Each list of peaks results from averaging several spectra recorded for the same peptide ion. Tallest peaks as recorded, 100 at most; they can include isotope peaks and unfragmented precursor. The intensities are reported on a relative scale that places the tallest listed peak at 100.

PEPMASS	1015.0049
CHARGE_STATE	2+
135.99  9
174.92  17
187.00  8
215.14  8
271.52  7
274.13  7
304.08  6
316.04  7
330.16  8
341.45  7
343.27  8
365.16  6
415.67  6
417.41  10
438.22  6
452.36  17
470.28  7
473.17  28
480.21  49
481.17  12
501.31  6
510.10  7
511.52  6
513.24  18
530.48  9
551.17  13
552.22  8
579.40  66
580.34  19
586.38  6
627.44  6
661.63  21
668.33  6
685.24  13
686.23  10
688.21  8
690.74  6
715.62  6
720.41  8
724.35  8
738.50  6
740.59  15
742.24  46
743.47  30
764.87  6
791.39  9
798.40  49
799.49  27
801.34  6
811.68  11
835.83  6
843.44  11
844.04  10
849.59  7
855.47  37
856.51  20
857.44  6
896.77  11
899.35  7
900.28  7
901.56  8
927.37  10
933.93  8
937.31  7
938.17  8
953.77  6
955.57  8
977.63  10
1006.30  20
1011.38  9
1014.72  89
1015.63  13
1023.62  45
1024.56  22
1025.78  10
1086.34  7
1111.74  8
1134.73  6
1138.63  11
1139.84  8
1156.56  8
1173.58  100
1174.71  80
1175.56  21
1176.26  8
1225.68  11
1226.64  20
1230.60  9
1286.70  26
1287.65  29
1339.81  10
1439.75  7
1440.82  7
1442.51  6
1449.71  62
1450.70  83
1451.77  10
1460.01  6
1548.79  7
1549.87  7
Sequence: DVQHVYLPYDLPDALN[Deamidated]R, 99%
Molecular formula: C92H137N23O29
Theoretical neutral mass: 2027.9953 Da
Cleavages seen: 9 of 16
Protein match: 3-deoxy-D-manno-octulosonic acid transferase (waaA, P0AC75)
Location: 100-116
Organism: Escherichia coli
Residues the ladder does not order: D1-V2, P8-D10, L11-P12, D13-N16
Ions assigned:
| m/z | ion |
|---|---|
| 135.99 | immonium Y |
| 174.92 | y1 |
| 187.00 | a2 |
| 215.14 | b2 |
| 343.27 | b3 |
| 452.36 | a4 |
| 480.21 | b4 |
| 481.17 | b4 M+1 |
| 530.48 | y9-18^2 |
| 551.17 | a5 |
| 579.40 | b5 |
| 580.34 | b5 M+1 |
| 668.33 | y6-18 |
| 724.35 | b6-18 |
| 742.24 | b6 |
| 844.04 | y14^2 |
| 855.47 | b7 |
| 856.51 | b7 M+1 |
| 1006.30 | p-18^2 |
| 1156.56 | y10-18 |
| 1230.60 | b10 |
| 1287.65 | y11 |
| 1440.82 | b12 |
| 1450.70 | y12 |
| 1451.77 | y12 M+1 |

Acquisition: The sample derives from Escherichia coli. Fragmented by HCD. Fragments were measured at unit resolution, so match them within 0.5 m/z.